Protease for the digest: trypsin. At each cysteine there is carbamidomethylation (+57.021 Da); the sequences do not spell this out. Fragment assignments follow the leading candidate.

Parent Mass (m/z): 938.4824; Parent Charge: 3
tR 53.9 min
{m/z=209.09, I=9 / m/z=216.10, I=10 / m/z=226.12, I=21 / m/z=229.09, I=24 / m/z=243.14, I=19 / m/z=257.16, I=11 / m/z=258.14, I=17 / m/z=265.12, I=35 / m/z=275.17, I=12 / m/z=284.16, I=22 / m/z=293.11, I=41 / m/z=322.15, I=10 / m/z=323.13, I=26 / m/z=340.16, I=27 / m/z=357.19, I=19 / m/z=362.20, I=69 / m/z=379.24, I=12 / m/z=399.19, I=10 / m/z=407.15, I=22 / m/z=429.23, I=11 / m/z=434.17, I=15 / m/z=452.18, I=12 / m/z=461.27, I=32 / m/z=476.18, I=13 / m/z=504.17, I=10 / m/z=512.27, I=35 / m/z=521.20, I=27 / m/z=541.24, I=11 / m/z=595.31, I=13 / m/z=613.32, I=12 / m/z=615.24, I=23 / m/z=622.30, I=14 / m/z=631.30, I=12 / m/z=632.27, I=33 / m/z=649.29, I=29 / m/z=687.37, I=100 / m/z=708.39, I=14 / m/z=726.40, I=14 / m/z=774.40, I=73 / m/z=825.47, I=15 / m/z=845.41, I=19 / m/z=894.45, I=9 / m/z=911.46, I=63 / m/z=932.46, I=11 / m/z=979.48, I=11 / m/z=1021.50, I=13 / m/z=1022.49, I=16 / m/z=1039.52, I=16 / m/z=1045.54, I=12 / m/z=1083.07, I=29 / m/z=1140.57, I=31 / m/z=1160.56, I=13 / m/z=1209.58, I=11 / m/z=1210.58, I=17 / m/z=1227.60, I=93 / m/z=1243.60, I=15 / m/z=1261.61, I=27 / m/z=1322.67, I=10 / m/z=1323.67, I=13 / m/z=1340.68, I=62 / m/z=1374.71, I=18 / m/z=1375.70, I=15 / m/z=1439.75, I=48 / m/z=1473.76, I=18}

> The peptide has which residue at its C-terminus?
Lysine, K.

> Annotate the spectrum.
275.17 -> y2 +QK, 362.20 -> y3 +S, 461.27 -> y4 +V, 687.37 -> y6 +PE, 774.40 -> y7 +S, 911.46 -> y8 +H, 1039.52 -> y9 +Q, 1140.57 -> y10 +T, 1227.60 -> y11 +S, 1340.68 -> y12 +I, 1439.75 -> y13 +V, 1083.07 -> y20 2+, 293.11 -> b2 +YE, 407.15 -> b3 +N, 521.20 -> b4 +N, 649.29 -> b5 +K, 845.41 -> b7 +PV, 1045.54 -> b9 +SI, 1160.56 -> b10 +D, 1261.61 -> b11 +T, 1473.76 -> b13 +IV, 257.16 -> y2-H2O, 258.14 -> y2-NH3, 1021.50 -> y9-H2O, 1022.49 -> y9-NH3, 1209.58 -> y11-H2O, 1322.67 -> y12-H2O, 504.17 -> b4-NH3, 632.27 -> b5-NH3, 1243.60 -> b11-H2O, 622.30 -> b11-H2O 2+, 265.12 -> a2, 216.10 -> SQ internal, 229.09 -> NN internal, 243.14 -> NK internal, 284.16 -> PVS internal, 322.15 -> HSP internal, 357.19 -> NNK internal, 429.23 -> DTIV internal, 512.27 -> PVSID internal, 613.32 -> PVSIDT internal, 1323.67 -> y12-H2O M+1

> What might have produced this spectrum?
YENNKPVSIDTIVISTQHSPEVSQK
Chance of being right: 0.99

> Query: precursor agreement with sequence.
Taking 938.4820 as the calculated m/z, the error equals +0.4 ppm.